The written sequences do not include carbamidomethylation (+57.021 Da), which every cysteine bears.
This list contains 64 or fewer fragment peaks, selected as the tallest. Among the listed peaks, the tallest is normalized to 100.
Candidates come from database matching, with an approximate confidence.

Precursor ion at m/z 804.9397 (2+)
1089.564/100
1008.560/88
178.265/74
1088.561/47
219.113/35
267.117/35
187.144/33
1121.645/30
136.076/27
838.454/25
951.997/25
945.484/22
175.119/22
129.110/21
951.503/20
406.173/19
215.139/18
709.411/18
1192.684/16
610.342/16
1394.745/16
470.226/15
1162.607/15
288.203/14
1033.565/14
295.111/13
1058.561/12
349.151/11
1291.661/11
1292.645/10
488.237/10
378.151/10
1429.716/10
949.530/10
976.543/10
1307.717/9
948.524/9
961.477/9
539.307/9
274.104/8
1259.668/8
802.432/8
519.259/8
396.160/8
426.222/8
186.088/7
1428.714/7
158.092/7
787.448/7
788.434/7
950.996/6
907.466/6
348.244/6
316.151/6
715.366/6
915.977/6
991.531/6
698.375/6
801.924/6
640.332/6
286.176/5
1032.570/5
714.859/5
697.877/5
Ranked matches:
1. TLSDALGLEVAINHR [near certain]
Chemical formula: C69H117N21O23; Matched intensity: 35%; Cleavages seen: 11 of 14; Species: Rhizobium etli
Fragment matches: 158.092 = y1-NH3, 175.119 = y1, 187.144 = a2, 215.139 = b2, 274.104 = internal-SDA, 316.151 = internal-LSD, 426.222 = y3, 470.226 = b5-H2O, 488.237 = b5, 539.307 = y4, 610.342 = y5, 640.332 = b7-H2O, 697.877 = y13²⁺, 698.375 = y13²⁺+i, 709.411 = y6, 838.454 = y7, 991.531 = y9-NH3, 1008.560 = y9, 1121.645 = y10, 1192.684 = y11, 1307.717 = y12, 1394.745 = y13

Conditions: This one is from Rhizobium etli CFN 42. Conditions of this sample: strain: CFN42; material: free-living cells; setting: free-living culture; time: 6 h growth; medium: minimal medium with ammonium chloride and succinate. The proteins had been digested by trypsin. The measurements used LTQ as the mass spectrometer and HCD for fragmentation.